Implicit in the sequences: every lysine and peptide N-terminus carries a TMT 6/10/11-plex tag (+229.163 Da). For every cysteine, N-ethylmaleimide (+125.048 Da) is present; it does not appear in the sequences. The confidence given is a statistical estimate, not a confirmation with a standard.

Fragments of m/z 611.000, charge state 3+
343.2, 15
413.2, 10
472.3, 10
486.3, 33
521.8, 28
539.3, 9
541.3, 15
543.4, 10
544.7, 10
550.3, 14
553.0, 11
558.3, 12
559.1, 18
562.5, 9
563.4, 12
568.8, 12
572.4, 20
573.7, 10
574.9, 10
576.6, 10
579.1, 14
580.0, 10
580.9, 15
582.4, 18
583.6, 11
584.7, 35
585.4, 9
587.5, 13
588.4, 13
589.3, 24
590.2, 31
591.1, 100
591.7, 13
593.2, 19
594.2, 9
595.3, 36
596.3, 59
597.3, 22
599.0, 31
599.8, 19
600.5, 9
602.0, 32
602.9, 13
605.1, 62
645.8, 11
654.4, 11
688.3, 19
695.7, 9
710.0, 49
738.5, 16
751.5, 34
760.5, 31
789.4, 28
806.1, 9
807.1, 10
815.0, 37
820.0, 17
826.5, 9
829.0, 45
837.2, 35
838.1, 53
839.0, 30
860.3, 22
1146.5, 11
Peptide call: GRLESAQATFQTHR (0.99)
Formula: C75[13C]4H128N25[15N]O24; Calculated monoisotopic mass: 1829.9699 Da; Source protein: Arfaptin-2 (Arfip2, Q8K221); Residues: 256-269; Observed mass: 1829.978 Da; Stretches of unproven order: G1-E4, S5-Q7
Explained peaks: b(4)(2+) (343.2), y(3) (413.2), b(7)(2+) (486.3), b(3)-17 (539.3), y(4) (541.3), b(9)-18(2+) (563.4), b(9)(2+) (572.4), y(10)(2+) (573.7), prec-18(3+) (605.1), b(10)(2+) (645.8), y(5) (688.3), b(11)(2+) (710.0), b(12)-18(2+) (751.5), b(12)(2+) (760.5), y(6) (789.4), b(6)-17 (826.5), b(13)(2+) (829.0), y(7) (860.3), y(10) (1146.5)

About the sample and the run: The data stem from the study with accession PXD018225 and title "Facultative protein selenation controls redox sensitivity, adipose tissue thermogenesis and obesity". Sample species: Mus musculus. Protease for the digest: trypsin. The mass spectrometer used was LTQ Orbitrap Velos, with CID as the fragmentation method. Fragment tolerance: 0.5 m/z.